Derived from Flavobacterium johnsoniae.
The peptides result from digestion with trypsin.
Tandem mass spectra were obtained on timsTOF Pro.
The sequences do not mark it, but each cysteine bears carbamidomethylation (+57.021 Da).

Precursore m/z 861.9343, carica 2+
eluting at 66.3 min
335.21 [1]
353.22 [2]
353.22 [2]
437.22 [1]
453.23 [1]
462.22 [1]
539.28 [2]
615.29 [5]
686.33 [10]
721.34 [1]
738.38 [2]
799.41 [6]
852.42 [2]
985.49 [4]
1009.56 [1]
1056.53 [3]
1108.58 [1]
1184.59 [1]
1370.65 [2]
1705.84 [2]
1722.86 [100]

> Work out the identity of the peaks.
615.29 y4, 686.33 y5 +A, 799.41 y6 +I, 985.49 y7 +W, 1056.53 y8 +A, 1184.59 y9 +Q, 1370.65 y11 +GE, 353.22 b3 +[-17.0265]-QKI, 539.28 b5 +GE, 738.38 b7 +QA, 1108.58 b10 +WIA, 335.21 b3-H2O, 721.34 b7-NH3, 1722.86 prec

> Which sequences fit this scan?
1. [-17.0265]-QKIGEQAWIAYYNR (very strong)